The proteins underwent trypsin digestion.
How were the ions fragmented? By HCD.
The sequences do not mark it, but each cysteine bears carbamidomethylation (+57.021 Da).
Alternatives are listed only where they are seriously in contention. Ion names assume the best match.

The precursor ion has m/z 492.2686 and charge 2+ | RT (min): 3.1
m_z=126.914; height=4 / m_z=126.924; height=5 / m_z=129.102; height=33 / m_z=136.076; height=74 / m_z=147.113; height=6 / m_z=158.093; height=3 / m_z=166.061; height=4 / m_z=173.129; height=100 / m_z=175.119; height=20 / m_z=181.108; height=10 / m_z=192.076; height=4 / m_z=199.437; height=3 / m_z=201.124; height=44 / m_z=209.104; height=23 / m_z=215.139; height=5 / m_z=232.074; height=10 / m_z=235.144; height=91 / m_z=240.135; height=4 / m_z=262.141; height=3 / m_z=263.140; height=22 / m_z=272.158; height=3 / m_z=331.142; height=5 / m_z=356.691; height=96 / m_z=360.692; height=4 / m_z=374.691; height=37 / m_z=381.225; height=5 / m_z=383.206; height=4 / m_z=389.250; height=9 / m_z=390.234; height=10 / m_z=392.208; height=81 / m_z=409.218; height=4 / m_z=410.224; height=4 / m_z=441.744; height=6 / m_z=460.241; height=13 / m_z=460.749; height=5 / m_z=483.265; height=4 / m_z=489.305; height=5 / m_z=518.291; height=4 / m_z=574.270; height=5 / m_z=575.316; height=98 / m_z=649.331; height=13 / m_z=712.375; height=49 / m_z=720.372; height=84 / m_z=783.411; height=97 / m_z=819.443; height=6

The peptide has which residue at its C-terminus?
R (arginine).

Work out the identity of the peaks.
175.119 y1 +R
389.250 y3 +TL
518.291 y4 +E
575.316 y5 +G
712.375 y6 +H
356.691 y6++
783.411 y7 +A
392.208 y7++
441.744 y8++ +V
201.124 b2 +TV
272.158 b3 +A
409.218 b4 +H
158.093 y1-NH3
383.206 y7-H2O++
173.129 a2
381.225 a4
483.265 p-H2O++
181.108 int(AH-CO)
209.104 int(AH)
215.139 int(TL)

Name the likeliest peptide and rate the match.
TVAHGETLR [very high, 99%]

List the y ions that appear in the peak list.
y1, y3, y4, y5, y6, y7 and y8.

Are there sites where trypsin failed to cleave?
No missed sites.

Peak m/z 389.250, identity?
m/z 389.250 corresponds to y3, i.e. the last 3 residues (TLR), charge 1+.